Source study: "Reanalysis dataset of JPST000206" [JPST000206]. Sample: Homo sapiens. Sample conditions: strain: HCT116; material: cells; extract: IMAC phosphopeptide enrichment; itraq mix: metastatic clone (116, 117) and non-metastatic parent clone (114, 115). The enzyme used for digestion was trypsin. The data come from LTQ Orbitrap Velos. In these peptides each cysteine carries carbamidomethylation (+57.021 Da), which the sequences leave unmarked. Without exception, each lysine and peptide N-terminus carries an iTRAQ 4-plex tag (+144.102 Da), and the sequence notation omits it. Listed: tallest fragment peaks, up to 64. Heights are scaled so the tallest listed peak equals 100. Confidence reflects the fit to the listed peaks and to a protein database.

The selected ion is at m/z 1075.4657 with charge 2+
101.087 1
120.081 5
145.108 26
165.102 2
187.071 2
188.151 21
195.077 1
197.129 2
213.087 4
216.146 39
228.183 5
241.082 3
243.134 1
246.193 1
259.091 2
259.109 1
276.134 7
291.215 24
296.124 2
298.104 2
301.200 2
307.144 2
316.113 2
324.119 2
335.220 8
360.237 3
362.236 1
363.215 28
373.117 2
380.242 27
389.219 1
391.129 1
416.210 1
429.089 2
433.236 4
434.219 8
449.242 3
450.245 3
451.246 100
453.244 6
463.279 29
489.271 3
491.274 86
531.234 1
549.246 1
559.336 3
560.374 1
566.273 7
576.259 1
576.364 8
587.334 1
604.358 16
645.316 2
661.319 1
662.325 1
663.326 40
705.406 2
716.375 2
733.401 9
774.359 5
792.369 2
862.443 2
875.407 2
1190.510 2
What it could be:
- AFQLEEGEET[+79.9663]EPDCK	99%
Chemical formula: C82[13C]6H137N20[15N]2O36PS
Monoisotopic mass: 2148.9166 Da
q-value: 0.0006
Observed mass: 2148.917 Da
Residues whose order the peaks leave open: G7-T10
Peak annotations:
101.087 1 unknown
120.081 5 Imm-F
145.108 26 whole tag
165.102 2 unknown
187.071 2 internal EG
188.151 21 a1+
195.077 1 unknown
197.129 2 unknown
213.087 4 internal PD
216.146 39 b1+
228.183 5 unknown
241.082 3 internal EE-H2O
243.134 1 internal LE
246.193 1 unknown
259.091 2 internal EE
259.109 1 unknown
276.134 7 internal FQ
291.215 24 y1+
296.124 2 unknown
298.104 2 internal EEG-H2O
301.200 2 unknown
307.144 2 unknown
316.113 2 internal EEG
324.119 2 unknown
335.220 8 a2+
360.237 3 unknown
362.236 1 unknown
363.215 28 b2+
373.117 2 internal PDC
380.242 27 unknown
389.219 1 internal FQL
391.129 1 unknown
416.210 1 unknown
429.089 2 unknown
433.236 4 y2-H2O+
434.219 8 y2-NH3+
449.242 3 unknown
450.245 3 unknown
451.246 100 y2+
453.244 6 unknown
463.279 29 a3+
489.271 3 unknown
491.274 86 b3+
531.234 1 unknown
549.246 1 y3-NH3+
559.336 3 unknown
560.374 1 unknown
566.273 7 y3+
576.259 1 unknown
576.364 8 a4+
587.334 1 b4-NH3+
604.358 16 b4+
645.316 2 y4-H2O+
661.319 1 unknown
662.325 1 unknown
663.326 40 y4+
705.406 2 a5+
716.375 2 b5-NH3+
733.401 9 b5+
774.359 5 y5-H2O+
792.369 2 y5+
862.443 2 b6+
875.407 2 y6-H3PO4+
1190.510 2 y9-H3PO4+